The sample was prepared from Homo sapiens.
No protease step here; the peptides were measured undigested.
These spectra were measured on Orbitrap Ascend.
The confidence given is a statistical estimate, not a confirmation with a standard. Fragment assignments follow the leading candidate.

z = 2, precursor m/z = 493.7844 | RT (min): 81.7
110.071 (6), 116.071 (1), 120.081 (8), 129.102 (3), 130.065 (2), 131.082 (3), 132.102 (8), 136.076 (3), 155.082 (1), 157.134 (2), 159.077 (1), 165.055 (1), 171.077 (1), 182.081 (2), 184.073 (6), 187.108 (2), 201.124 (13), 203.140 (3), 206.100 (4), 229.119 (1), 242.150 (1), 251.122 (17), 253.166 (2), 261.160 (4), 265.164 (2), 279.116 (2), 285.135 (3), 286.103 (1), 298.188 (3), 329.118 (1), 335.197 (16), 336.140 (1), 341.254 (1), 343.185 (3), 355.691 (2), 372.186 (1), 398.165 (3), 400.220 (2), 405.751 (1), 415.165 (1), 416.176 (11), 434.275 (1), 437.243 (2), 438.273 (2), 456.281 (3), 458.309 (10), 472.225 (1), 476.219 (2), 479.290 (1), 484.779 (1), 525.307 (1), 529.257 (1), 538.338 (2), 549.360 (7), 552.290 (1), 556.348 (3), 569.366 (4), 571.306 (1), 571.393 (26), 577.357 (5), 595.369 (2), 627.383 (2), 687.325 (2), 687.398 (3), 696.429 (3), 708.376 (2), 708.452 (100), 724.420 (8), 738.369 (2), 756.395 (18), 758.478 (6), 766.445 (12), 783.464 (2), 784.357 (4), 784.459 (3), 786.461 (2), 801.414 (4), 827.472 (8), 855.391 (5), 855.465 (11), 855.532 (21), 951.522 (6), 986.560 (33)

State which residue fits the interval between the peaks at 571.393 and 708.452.
Between the peaks lies a gap of 137.059, matching histidine (H), for which the residue mass is 137.059.

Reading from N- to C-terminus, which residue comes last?
L/I (leucine or isoleucine).

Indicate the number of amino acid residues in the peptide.
8 residues long.

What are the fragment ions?
mz,ion
132.102,y1
458.309,y4
571.393,y5
708.452,y6
279.116,b2
416.176,b3
529.257,b4
343.185,b5²⁺
756.395,b6
855.465,b7
398.165,b3-H2O
251.122,a2
827.472,a7
484.779,precursor-H2O²⁺
986.560,precursor
285.135,int FH
110.071,Imm-H
120.081,Imm-F

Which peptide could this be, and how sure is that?
1. MFHIRAVI | near certain, 99%

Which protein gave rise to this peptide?
HLA class II histocompatibility antigen, DP alpha 1 chain (HLA-DPA1, P20036), residues 7 to 14.

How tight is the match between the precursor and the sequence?
Calc. m/z 493.7838, error +1.1 ppm.

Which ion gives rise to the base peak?
What appears at m/z 708.452 is y6, namely the last 6 residues (HIRAVI), charge 1+.